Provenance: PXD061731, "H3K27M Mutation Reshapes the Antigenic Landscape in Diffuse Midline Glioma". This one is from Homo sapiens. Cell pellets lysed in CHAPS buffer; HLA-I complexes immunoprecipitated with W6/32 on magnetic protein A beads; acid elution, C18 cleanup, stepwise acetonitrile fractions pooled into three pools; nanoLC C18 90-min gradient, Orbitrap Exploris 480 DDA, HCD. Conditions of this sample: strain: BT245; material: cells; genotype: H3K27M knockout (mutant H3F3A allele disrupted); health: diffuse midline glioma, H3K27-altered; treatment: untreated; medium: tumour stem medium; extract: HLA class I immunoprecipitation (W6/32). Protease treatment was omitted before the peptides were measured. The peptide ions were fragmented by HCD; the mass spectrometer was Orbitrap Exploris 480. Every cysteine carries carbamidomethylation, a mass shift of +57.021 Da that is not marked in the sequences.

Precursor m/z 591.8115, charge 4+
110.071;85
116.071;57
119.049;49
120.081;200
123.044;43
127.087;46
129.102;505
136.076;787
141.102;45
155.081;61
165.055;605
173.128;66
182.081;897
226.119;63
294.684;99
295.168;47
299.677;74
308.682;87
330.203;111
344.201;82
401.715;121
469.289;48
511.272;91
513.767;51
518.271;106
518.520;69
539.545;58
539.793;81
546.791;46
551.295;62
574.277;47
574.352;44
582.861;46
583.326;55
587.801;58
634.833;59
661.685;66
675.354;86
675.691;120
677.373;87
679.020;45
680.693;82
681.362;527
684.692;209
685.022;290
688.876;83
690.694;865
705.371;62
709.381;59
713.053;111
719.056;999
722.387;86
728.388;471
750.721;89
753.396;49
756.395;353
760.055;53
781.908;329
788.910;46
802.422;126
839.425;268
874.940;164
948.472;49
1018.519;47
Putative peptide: PSRKFADGEVVRGRWPGSSLY
ID confidence: high, 99%
Theoretical neutral mass: 2363.2135 Da
Precursor mass error: +1.4 ppm
Cleavages seen: 11 of 20
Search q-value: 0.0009
Protein: Delta(14)-sterol reductase LBR (LBR, Q14739)
Protein positions: 2-22
Taxon: Homo sapiens
Residues whose order the peaks leave open: S2-R3, V10-S18
Assigned peaks:
110.071;85 ?
116.071;57 ?
119.049;49 ?
120.081;200 Imm-F
123.044;43 ?
127.087;46 int(PG-CO)
129.102;505 ?
136.076;787 Imm-Y
141.102;45 ?
155.081;61 int(PG)
165.055;605 ?
173.128;66 ?
182.081;897 y1
226.119;63 ?
294.684;99 ?
295.168;47 y2
299.677;74 b5-H2O^2
308.682;87 b5^2
330.203;111 ?
344.201;82 b6^2
401.715;121 b7^2
469.289;48 b4
511.272;91 ?
513.767;51 ?
518.271;106 ?
518.520;69 ?
539.545;58 ?
539.793;81 ?
546.791;46 ?
551.295;62 ?
574.277;47 ?
574.352;44 ?
582.861;46 ?
583.326;55 ?
587.801;58 ?
634.833;59 ?
661.685;66 b18^3
675.354;86 y18^3
675.691;120 y18^3 iso1
677.373;87 ?
679.020;45 ?
680.693;82 ?
681.362;527 ?
684.692;209 ?
685.022;290 ?
688.876;83 y12^2
690.694;865 b19^3
705.371;62 ?
709.381;59 ?
713.053;111 ?
719.056;999 ?
722.387;86 ?
728.388;471 b20^3
750.721;89 ?
753.396;49 y13^2
756.395;353 y20^3
760.055;53 ?
781.908;329 y14^2
788.910;46 ?
802.422;126 b7
839.425;268 y15^2
874.940;164 y16^2
948.472;49 y17^2
1018.519;47 ?